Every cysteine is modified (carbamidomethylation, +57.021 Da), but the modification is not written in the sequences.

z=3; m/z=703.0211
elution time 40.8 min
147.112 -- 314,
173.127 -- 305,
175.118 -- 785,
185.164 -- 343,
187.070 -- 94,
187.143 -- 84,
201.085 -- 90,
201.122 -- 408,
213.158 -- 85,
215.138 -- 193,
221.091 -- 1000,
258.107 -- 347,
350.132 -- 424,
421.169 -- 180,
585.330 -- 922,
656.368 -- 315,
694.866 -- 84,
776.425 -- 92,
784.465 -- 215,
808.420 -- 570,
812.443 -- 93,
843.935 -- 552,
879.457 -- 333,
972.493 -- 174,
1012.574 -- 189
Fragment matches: 175.12 = y1; 185.16 = int VL-CO; 187.07 = int GQ[Deamidated]; 201.09 = int Q[Deamidated]A; 213.16 = int VL; 221.09 = b2; 258.11 = int GQ[Deamidated]A; 350.13 = b3; 421.17 = b4; 585.33 = y5; 656.37 = y6; 776.43 = y14-CH4SO(2+); 784.47 = y7; 808.42 = y14(2+); 843.94 = y15(2+); 879.46 = y16(2+); 972.49 = y18(2+); 1012.57 = y9
Assignment: YGQ[Deamidated]AATQQM[Oxidation]VLDKAPEIAR (99%)
Modified residues: deamidation on Q3 and oxidation on M9
Chemical formula: C90H147N25O31S
Calculated monoisotopic mass: 2106.0416 Da
Mass error: -0.0 ppm
Matched intensity: 82%

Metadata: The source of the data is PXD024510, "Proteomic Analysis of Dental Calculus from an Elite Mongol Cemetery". The sample: organism: Homo sapiens; material: dental calculus (archaeological); extract: SP3 protein extraction, trypsin digest. Protein digestion was performed with trypsin. Note that the instrument was Q Exactive.